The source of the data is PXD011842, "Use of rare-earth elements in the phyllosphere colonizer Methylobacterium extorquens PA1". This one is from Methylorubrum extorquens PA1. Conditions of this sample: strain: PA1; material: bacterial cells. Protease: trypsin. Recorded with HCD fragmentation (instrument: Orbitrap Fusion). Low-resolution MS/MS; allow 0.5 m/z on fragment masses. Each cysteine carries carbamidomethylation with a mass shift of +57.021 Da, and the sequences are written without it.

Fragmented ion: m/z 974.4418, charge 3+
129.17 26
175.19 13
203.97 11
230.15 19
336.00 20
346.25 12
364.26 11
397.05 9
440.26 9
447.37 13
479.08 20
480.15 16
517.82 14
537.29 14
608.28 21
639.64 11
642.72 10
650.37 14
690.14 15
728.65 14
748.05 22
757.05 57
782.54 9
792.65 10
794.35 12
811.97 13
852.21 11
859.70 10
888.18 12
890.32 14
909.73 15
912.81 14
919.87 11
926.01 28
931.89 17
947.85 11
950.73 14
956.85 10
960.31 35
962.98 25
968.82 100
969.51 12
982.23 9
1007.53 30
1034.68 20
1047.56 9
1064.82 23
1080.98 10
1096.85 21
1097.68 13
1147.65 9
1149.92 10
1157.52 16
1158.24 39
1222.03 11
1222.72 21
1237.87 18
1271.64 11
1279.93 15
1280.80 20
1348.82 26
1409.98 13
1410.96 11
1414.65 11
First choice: (+27.99)-TPHDEWDYAGVNVMMLSEQKDKDGK
Match probability: 75%
Lower-ranked matches: n/a
Neutral mass: 2920.304 Da
Peaks accounted for:
203.97 → y2
447.37 → y4
690.14 → y6
1034.68 → y9
517.82 → y9^2
1147.65 → y10
811.97 → y14^2
890.32 → y16^2
1064.82 → y19^2
1157.52 → y20^2
1222.03 → y21^2
1279.93 → y22^2
364.26 → b3
479.08 → b4
608.28 → b5
794.35 → b6
650.37 → b11^2
757.05 → b13^2
888.18 → b15^2
1237.87 → b21^2
129.17 → y1-18
968.82 → prec-18^3